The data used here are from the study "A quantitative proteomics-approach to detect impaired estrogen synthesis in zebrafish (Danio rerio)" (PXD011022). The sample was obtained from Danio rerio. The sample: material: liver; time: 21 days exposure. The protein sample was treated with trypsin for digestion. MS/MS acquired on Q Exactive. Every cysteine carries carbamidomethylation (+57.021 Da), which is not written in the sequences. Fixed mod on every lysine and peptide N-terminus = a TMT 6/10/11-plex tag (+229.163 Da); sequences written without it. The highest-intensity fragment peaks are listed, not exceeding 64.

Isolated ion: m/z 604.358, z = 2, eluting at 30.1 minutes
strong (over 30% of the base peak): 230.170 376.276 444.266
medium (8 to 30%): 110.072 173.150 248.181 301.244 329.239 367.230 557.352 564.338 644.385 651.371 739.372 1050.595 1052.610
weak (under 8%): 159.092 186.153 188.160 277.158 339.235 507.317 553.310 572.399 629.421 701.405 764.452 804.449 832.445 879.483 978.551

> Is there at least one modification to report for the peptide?
No reportable modification.

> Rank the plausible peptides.
VDISGMK [99%]

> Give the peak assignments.
y1 376.276 | y2 507.317 | y3 564.338 | y4 651.371 | y5 764.452 | y6 879.483 | b1 329.239 | b2 444.266 | b3 557.352 | b4 644.385 | b5 701.405 | b6 832.445 | a1 301.244 | a6 804.449 | cleaved tag 230.170

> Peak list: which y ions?
y1, y2, y3, y4, y5 and y6.

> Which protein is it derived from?
Large ribosomal subunit protein eL6 (rpl6, Q567N5), residues 178 to 184.

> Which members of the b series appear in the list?
b1, b2, b3, b4, b5 and b6.

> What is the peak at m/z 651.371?
Assignment for m/z 651.371: y4, i.e. the last 4 residues (SGMK), charge 1+.